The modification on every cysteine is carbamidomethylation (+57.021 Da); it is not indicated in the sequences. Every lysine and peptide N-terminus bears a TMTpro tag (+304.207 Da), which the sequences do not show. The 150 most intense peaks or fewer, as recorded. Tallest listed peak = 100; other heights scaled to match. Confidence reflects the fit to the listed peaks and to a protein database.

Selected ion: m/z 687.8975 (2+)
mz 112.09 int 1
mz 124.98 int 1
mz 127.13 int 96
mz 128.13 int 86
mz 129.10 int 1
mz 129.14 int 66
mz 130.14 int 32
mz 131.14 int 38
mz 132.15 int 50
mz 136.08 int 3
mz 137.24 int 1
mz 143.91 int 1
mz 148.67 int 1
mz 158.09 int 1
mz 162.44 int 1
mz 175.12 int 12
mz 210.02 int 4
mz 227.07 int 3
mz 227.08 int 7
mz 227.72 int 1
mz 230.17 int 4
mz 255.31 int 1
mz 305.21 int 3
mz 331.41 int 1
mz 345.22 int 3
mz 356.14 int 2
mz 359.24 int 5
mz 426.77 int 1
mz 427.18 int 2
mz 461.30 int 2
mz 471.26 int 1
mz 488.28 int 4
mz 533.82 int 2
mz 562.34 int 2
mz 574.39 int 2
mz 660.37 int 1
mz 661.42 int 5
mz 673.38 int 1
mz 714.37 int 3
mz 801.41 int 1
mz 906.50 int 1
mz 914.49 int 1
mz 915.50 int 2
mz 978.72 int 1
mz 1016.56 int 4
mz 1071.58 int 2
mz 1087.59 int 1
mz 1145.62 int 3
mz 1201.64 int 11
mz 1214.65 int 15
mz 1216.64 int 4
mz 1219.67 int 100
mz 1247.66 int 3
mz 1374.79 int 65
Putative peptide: GVISPEEAIR
Posterior probability: 0.90
Calculated mass: 1373.7839 Da | Precursor error: -2.5 ppm | Bonds covered: 7 of 9 | Observed mass: 1373.780 Da | Order not fixed by the main ion series: G1-V2, P5-E6
Assignments:
ion	m/z
immonium R-NH3	112.09
tag reporter	127.13
tag reporter	128.13
tag reporter	129.14
tag reporter	130.14
tag reporter	131.14
tag reporter	132.15
y(1)-NH3	158.09
y(1)	175.12
tag ion	305.21
y(3)	359.24
b(2)	461.30
y(4)-NH3	471.26
y(4)	488.28
b(3)	574.39
b(4)	661.42
y(6)	714.37
y(7)	801.41
y(8)	914.49
b(7)	1016.56
b(8)	1087.59
p	1374.79

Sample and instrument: The peptides result from digestion with trypsin. Instrument of acquisition: Orbitrap Exploris 480. The peak lists were processed by MaxQuant, which moves fragments of known charge to their 1+ m/z.